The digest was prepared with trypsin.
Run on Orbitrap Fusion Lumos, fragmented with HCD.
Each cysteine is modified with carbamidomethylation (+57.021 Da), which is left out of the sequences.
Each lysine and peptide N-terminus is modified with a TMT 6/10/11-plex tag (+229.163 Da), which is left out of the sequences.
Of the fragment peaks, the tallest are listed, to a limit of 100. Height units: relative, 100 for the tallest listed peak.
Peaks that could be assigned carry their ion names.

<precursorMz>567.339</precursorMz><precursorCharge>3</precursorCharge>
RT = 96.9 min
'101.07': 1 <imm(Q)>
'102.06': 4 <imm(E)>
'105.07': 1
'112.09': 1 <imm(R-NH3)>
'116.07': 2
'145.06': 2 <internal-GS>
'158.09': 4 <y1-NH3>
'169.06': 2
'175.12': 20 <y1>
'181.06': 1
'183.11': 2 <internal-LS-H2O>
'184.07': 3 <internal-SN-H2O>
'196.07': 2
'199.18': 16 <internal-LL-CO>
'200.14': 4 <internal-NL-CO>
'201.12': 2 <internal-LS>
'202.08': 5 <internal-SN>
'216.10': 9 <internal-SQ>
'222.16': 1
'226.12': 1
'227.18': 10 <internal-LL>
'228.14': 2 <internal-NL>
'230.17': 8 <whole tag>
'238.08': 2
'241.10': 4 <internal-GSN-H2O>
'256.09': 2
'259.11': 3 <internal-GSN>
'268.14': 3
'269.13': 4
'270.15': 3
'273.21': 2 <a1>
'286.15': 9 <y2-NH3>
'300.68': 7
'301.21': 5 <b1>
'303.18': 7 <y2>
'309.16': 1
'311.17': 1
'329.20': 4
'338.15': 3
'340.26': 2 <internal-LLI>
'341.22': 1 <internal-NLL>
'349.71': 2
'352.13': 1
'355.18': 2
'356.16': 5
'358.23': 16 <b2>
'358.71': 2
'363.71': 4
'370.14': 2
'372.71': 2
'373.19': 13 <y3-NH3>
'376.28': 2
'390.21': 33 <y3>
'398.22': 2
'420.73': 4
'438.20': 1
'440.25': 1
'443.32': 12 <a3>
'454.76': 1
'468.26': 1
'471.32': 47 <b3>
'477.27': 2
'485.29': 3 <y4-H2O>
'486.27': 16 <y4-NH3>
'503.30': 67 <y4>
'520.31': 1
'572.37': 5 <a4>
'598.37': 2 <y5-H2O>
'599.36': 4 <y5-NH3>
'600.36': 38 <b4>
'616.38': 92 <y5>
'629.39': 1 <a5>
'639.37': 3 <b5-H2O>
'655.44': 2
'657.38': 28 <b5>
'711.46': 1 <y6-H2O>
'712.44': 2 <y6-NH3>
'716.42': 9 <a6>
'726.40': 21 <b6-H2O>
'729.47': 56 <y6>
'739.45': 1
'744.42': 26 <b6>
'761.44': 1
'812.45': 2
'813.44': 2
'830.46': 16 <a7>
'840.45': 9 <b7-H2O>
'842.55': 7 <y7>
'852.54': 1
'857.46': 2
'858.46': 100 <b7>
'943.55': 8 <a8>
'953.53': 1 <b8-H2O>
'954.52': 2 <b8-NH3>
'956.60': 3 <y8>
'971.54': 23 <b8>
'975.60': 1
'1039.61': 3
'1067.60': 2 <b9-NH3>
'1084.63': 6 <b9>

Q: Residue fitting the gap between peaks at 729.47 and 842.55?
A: Spacing 113.08 -> leucine or isoleucine (L/I), residue mass 113.08.

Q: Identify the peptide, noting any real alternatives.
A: AGIEGSNLLILSQR
Chance of being right: 99%
Alternative assignments: none close